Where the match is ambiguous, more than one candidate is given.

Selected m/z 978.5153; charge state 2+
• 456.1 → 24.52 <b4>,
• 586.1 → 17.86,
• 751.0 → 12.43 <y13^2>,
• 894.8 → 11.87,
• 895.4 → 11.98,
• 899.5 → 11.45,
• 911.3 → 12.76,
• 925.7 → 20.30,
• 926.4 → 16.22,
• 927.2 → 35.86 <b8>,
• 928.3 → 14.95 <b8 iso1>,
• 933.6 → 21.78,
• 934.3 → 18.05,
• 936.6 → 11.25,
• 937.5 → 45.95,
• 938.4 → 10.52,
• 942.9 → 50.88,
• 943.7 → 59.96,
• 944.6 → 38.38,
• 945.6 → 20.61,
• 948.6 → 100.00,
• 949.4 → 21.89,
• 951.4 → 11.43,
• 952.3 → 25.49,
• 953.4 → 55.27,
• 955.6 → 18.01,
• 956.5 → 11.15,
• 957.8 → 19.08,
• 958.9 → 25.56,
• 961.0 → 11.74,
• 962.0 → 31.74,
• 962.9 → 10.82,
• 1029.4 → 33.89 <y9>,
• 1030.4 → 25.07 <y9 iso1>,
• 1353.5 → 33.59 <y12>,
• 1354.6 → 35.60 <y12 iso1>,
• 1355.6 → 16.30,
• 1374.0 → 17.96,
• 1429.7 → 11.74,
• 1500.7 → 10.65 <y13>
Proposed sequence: [+57.0215]-LGLDFPNLPYLIDGSHK
Probability: 25%
Close rivals: LGLD[+57.0215]FPNLPYLIDGSHK - 5%
Precursor neutral mass: 1955.016 Da

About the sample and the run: Experimental condition: material: liver. enzyme=trypsin. Fragmentation technique: CID. Fragment tolerance: 0.5 m/z.